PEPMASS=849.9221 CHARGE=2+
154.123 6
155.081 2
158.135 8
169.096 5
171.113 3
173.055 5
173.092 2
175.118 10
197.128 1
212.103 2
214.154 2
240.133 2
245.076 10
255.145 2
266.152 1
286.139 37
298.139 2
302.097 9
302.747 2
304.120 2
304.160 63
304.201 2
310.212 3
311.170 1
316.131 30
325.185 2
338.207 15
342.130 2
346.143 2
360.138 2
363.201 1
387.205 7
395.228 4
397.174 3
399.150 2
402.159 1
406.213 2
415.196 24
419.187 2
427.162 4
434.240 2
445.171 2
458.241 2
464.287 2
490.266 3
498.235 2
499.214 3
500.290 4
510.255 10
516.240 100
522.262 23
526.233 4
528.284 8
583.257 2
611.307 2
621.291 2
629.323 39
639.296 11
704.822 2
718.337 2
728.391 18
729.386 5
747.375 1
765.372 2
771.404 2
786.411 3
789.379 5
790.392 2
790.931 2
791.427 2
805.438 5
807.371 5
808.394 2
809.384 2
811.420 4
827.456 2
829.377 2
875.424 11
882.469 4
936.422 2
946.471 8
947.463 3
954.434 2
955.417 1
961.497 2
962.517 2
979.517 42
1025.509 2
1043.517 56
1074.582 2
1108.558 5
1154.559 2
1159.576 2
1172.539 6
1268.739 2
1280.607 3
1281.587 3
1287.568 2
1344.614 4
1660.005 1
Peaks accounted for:
| m/z | ion |
|---|---|
| 175.12 | y1 +R |
| 304.16 | y2 +E |
| 419.19 | y3 +D |
| 516.24 | y4 +P |
| 629.32 | y5 +L |
| 728.39 | y6 +V |
| 875.42 | y7 +M[+15.9949] |
| 946.47 | y8 +A |
| 1043.52 | y9 +P |
| 522.26 | y9++ |
| 1344.61 | y12 +GDE |
| 402.16 | y3-NH3 |
| 498.24 | y4-H2O |
| 499.21 | y4-NH3 |
| 611.31 | y5-H2O |
| 882.47 | y8-CH4SO |
| 979.52 | y9-CH4SO |
| 1025.51 | y9-H2O |
| 490.27 | y9-CH4SO++ |
| 1108.56 | y10-CH4SO |
| 1280.61 | y12-CH4SO |
| 338.21 | b3-NH3 |
| 395.23 | b4-NH3 |
| 510.26 | b5-NH3 |
| 639.30 | b6-NH3 |
| 214.15 | a2 |
| 169.10 | int(PA) |
| 171.11 | int(LG) |
| 173.06 | int(GD) |
| 245.08 | int(DE) |
| 286.14 | int(LGD) |
| 298.14 | int(EPA) |
| 302.10 | int(GDE) |
| 310.21 | int(VLP) |
| 316.13 | int(PAM[+15.9949]) |
| 342.13 | int(DEP) |
| 399.15 | int(GDEP) |
| 445.17 | int(EPAM[+15.9949]) |
| 528.28 | int(PAM[+15.9949]VL) |
Best match: QILGDEPAM[+15.9949]VLPDER (confident)
Mods: oxidation on M9; Theoretical neutral mass: 1697.8294 Da; Error: +0.1 ppm; Share of listed intensity explained: 76%; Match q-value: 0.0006; Taxon: Chlamydomonas reinhardtii; Neutral mass: 1697.830 Da; Stretches of unproven order: Q1-L3, G4-E6

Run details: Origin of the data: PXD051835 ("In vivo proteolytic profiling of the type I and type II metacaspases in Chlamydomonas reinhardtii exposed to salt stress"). The biological material was derived from Chlamydomonas reinhardtii. Sample details: material: cells; extract: N-terminal peptides enriched by strong cation exchange; mix: wild type (light label) and metacaspase mutant (heavy label). Protein digestion was performed with trypsin. Spectra were recorded on Q Exactive HF using HCD fragmentation.